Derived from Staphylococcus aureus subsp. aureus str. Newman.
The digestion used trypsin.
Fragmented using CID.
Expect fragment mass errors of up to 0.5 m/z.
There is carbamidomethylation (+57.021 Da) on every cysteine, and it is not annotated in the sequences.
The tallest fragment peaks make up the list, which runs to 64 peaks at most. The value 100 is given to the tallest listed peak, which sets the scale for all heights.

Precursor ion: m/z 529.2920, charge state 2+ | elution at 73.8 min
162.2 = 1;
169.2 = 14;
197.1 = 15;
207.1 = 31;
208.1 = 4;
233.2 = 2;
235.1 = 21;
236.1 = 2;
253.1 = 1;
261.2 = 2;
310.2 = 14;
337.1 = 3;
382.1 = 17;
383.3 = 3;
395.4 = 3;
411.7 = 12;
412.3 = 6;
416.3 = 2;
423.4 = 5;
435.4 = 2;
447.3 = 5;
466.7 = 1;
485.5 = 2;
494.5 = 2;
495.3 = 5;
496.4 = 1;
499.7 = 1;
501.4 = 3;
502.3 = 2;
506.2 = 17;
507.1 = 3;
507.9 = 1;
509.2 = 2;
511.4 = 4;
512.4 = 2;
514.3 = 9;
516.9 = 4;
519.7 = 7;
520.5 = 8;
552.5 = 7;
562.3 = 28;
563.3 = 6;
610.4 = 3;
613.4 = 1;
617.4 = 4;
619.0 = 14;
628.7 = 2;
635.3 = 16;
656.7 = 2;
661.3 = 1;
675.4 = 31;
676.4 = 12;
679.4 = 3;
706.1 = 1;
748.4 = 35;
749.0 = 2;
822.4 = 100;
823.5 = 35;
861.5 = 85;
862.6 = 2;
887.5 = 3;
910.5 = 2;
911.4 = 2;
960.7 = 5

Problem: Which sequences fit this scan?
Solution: PVILEPMMK - 0.99

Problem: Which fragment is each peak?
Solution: [(169.2, "a(2)+"), (197.1, "b(2)+"), (261.2, "y(2)-NH3+"), (310.2, "b(3)+"), (395.4, "a(4)+"), (423.4, "b(4)+"), (506.2, "y(4)+"), (507.1, "y(4)+ M+1"), (520.5, "prec-H2O++"), (552.5, "b(5)+"), (617.4, "y(5)-H2O+"), (635.3, "y(5)+"), (748.4, "y(6)+"), (861.5, "y(7)+"), (862.6, "y(7)+ M+1"), (960.7, "y(8)+")]